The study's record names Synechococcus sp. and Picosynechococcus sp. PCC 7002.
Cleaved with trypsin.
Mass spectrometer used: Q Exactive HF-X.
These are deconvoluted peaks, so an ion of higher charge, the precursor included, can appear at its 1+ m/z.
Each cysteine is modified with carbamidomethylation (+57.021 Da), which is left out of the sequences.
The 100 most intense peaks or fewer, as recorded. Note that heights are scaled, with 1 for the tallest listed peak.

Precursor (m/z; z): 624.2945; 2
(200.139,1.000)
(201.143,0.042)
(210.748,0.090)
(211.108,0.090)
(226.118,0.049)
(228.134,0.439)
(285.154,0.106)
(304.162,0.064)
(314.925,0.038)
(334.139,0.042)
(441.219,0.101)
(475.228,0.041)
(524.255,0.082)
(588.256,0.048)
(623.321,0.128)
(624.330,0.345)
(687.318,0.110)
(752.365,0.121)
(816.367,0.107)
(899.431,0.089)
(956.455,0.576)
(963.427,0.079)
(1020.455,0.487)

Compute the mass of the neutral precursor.
Result 1246.574 Da; calc: (m/z − 1.00728) × 2.

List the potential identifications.
NLGFEVM[Oxidation]HER
Estimated probability: 0.99

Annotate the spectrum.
{"200.139": "a2", "201.143": "a2 isotope", "211.108": "b2-NH3", "228.134": "b2", "285.154": "b3", "304.162": "y2", "334.139": "int. GFE", "441.219": "y3", "524.255": "y4-CH4SO", "588.256": "y4", "623.321": "y5-CH4SO", "687.318": "y5", "752.365": "y6-CH4SO", "816.367": "y6", "899.431": "y7-CH4SO", "956.455": "y8-CH4SO", "963.427": "y7", "1020.455": "y8"}